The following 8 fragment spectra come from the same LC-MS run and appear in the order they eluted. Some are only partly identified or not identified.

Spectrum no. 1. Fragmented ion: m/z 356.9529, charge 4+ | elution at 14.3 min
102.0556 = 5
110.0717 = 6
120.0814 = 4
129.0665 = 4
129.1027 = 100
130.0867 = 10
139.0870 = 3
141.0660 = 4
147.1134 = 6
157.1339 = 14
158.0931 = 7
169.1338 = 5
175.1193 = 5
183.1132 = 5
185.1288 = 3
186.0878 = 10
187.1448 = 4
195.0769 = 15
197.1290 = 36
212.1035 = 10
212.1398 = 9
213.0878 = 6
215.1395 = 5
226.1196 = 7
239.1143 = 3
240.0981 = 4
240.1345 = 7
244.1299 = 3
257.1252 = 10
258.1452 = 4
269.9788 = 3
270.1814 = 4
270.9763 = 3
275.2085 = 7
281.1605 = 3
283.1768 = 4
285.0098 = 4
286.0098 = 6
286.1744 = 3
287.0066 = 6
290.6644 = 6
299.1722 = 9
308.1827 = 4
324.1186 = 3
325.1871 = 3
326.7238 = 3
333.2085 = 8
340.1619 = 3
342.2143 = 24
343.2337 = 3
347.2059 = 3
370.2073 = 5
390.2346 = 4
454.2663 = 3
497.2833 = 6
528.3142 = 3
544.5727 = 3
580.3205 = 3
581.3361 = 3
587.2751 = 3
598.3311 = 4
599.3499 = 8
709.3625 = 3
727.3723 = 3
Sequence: not identified

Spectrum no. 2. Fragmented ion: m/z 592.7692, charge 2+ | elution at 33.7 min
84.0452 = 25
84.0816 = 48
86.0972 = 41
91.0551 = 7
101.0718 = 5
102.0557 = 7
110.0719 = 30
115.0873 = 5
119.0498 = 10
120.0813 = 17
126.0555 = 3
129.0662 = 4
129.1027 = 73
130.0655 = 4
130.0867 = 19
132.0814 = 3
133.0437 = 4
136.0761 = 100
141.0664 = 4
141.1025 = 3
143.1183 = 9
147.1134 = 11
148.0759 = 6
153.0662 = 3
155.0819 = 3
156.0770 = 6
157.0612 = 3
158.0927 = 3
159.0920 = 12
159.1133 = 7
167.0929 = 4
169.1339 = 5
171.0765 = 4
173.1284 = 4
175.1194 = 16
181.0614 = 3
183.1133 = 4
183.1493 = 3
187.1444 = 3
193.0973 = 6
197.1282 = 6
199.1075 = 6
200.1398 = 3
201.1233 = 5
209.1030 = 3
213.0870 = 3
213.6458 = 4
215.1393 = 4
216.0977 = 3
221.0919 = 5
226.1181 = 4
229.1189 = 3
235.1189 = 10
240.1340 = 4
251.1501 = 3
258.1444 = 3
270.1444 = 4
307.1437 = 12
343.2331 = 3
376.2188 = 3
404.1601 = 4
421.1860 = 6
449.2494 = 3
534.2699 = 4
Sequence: YGLDSDLNC[Carbamidomethyl]K, probability 70%
Ions assigned: 136.0761 -> imm(Y), 129.1027 -> y1-H2O, 84.0816 -> imm(K-NH3), 86.0972 -> imm(L/I), 130.0867 -> y1-NH3, 307.1437 -> y2, 147.1134 -> y1, 193.0973 -> a2, 421.1860 -> y3, 221.0919 -> b2, 534.2699 -> y4, 133.0437 -> imm(C(cam)), 404.1601 -> y3-NH3

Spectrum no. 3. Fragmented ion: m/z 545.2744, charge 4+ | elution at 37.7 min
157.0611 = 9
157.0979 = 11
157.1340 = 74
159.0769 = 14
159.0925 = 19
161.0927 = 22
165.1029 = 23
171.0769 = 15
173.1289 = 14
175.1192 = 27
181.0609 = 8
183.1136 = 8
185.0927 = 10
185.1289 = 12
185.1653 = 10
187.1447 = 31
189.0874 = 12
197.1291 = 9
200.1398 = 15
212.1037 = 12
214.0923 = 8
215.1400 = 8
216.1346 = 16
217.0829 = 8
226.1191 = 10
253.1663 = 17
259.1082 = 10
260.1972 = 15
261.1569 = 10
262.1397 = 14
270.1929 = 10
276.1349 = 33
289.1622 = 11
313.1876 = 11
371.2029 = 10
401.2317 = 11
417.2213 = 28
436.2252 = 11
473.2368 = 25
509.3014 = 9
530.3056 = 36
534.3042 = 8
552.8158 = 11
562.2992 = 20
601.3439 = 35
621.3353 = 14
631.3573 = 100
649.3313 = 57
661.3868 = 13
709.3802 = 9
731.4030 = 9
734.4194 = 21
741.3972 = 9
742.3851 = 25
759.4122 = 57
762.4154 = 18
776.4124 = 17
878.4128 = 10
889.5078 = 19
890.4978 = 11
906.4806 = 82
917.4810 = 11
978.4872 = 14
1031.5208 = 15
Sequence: no confident match

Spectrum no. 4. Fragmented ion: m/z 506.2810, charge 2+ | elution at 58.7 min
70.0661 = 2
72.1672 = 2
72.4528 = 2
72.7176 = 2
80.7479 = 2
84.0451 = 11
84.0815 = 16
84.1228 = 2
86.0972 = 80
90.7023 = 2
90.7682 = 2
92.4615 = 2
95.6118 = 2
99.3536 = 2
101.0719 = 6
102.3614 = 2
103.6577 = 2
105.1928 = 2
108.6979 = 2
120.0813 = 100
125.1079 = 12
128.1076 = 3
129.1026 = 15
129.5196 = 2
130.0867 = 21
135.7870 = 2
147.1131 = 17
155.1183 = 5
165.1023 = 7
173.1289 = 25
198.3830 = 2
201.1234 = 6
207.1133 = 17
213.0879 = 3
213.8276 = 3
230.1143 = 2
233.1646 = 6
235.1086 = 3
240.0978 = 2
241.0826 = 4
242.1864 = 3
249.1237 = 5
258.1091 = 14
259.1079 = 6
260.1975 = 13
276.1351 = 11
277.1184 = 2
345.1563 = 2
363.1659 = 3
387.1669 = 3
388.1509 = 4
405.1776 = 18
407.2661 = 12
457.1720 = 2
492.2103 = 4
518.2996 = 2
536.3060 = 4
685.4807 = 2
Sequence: LSFQEFLK, probability 65%
Ions assigned: 120.0813 -> imm(F), 86.0972 -> imm(L/I), 173.1289 -> a2, 130.0867 -> y1-NH3, 405.1776 -> internal FQE, 207.1133 -> internal SF-CO, 147.1131 -> y1, 84.0815 -> imm(K-NH3), 129.1026 -> y1-H2O, 258.1091 -> internal QE, 260.1975 -> y2, 407.2661 -> y3, 276.1351 -> internal FQ, 84.0451 -> imm(E-H2O), 101.0719 -> imm(Q), 201.1234 -> b2, 259.1079 -> internal EF-H2O, 249.1237 -> internal EF-CO, 492.2103 -> internal SFQE, 536.3060 -> y4, 242.1864 -> y2-H2O, 363.1659 -> internal SFQ, 387.1669 -> internal FQE-H2O, 235.1086 -> internal SF, 230.1143 -> internal QE-CO, 240.0978 -> internal QE-H2O, 345.1563 -> internal SFQ-H2O, 277.1184 -> internal EF, 518.2996 -> y4-H2O

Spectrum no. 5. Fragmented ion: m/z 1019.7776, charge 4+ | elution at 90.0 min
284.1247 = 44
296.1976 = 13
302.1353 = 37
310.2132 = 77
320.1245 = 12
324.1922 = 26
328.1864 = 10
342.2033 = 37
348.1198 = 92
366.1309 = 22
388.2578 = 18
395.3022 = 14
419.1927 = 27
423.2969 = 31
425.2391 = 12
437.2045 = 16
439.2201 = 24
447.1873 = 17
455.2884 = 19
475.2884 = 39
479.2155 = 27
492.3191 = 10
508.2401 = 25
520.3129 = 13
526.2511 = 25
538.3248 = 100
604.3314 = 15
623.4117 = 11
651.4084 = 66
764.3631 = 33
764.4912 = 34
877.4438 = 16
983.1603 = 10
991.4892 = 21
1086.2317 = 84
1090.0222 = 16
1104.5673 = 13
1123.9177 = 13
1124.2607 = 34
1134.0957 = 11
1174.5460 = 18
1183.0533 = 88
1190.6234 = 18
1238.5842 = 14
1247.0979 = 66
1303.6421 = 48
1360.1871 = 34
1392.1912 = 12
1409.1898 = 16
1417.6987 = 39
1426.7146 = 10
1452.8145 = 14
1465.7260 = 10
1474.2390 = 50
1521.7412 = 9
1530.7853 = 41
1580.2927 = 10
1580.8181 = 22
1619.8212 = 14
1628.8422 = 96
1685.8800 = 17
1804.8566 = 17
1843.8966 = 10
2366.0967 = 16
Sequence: EIVDSYLPVILDIIKGEMSRPGEVC[Carbamidomethyl]SALNLC[Carbamidomethyl]ESLQK, probability 99%
Chemical formula: C177H295N45O58S3
Mass error: +3.3 ppm
Bonds covered: 20 of 35
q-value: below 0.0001
Species: Homo sapiens
Order not shown by the fragments: E1-V3, D4-Y6, P8-V9, G16-E17, M18-R20, P21-E23, V24-A27, L34-K36
Ions assigned: 538.3248 -> internal PVILD, 1628.8422 -> y29²⁺, 348.1198 -> internal EMS, 1183.0533 -> y21²⁺, 1086.2317 -> y29³⁺, 310.2132 -> internal LPV, 1247.0979 -> y22²⁺, 651.4084 -> internal PVILDI, 1474.2390 -> y26²⁺, 1303.6421 -> y23²⁺, 284.1247 -> internal PGE, 1530.7853 -> y27²⁺, 1417.6987 -> y25²⁺, 475.2884 -> y4, 302.1353 -> internal VDS, 342.2033 -> b3, 1360.1871 -> y24²⁺, 1124.2607 -> y30³⁺ iso1, 764.3631 -> y6, 423.2969 -> internal LPVI, 479.2155 -> internal DSYL, 324.1922 -> b3-H2O, 526.2511 -> b5-H2O, 366.1309 -> internal DSY, 991.4892 -> y8, 455.2884 -> internal ILDI, 1174.5460 -> y21-NH3²⁺, 388.2578 -> y3, 1804.8566 -> y16, 1409.1898 -> y25-NH3²⁺, 877.4438 -> y7, 1090.0222 -> y19²⁺, 604.3314 -> y5, 1452.8145 -> b13-H2O, 1238.5842 -> y22-NH3²⁺, 1619.8212 -> y29-H2O²⁺, 1123.9177 -> y30³⁺, 1104.5673 -> y9, 1465.7260 -> y26-NH3²⁺, 328.1864 -> internal IVD, 983.1603 -> y26³⁺, 1521.7412 -> y13

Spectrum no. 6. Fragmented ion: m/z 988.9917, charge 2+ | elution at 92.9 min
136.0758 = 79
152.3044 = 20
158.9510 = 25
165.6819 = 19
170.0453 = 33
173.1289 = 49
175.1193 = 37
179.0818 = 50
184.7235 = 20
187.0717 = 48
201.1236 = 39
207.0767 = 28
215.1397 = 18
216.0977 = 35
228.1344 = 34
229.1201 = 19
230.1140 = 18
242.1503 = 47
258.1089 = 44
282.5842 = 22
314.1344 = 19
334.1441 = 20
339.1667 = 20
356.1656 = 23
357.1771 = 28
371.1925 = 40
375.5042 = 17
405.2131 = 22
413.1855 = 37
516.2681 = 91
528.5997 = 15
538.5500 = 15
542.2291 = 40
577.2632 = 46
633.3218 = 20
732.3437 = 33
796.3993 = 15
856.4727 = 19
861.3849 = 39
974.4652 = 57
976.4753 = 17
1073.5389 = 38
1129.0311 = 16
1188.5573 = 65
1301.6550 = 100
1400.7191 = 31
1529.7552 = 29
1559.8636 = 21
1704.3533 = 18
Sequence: unidentified

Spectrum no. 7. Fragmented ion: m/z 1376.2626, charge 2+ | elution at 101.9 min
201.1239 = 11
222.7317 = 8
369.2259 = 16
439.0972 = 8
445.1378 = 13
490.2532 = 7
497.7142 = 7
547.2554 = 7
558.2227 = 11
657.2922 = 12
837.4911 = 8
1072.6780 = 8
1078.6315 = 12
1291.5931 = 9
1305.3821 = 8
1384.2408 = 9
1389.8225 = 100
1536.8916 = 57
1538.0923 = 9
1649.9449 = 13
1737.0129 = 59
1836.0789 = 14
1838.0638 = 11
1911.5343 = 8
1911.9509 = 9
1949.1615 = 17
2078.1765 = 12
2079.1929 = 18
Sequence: QSMDLVELVSLFPTLAGLAGLQVPPR, probability 90%
Chemical formula: C125H207N31O36S
Mass error: +2.4 ppm
Bonds covered: 9 of 25
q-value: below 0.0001
Species: Homo sapiens
Order not shown by the fragments: Q1-V6, S10-L11, P13-L15, A16-L18, A19-V23, P24-R26
Ions assigned: 1389.8225 -> y14, 1737.0129 -> y17, 1536.8916 -> y15, 2079.1929 -> y20 iso1, 1949.1615 -> y19, 369.2259 -> y3, 1836.0789 -> y18, 445.1378 -> b4-NH3, 2078.1765 -> y20, 1078.6315 -> y11, 657.2922 -> b6-NH3, 201.1239 -> internal SL, 558.2227 -> b5-NH3, 837.4911 -> y8

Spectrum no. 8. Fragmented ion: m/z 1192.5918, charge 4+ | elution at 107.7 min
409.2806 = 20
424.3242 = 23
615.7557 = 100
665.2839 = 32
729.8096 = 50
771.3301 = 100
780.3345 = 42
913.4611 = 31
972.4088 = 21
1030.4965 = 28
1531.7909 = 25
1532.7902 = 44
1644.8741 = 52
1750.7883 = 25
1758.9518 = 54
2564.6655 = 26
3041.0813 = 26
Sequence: [Acetyl]-PEEVHHGEEEVETFAFQAEIAQLM[Oxidation]SLIINTFYSNKEIFLR, probability 60%
Ions assigned: 771.3301 -> b6, 1644.8741 -> y13, 1532.7902 -> y12 iso1, 1531.7909 -> y12

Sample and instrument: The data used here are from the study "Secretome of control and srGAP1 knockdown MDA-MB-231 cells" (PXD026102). Sample origin: Homo sapiens. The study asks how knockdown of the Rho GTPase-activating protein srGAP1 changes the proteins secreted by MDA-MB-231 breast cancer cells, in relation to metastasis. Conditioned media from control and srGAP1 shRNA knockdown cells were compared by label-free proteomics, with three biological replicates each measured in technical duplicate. Experimental condition: strain: MDA-MB-231; material: conditioned medium (secretome); health: breast cancer; time: 48 h conditioning. Digestion: trypsin. The data come from Q Exactive HF.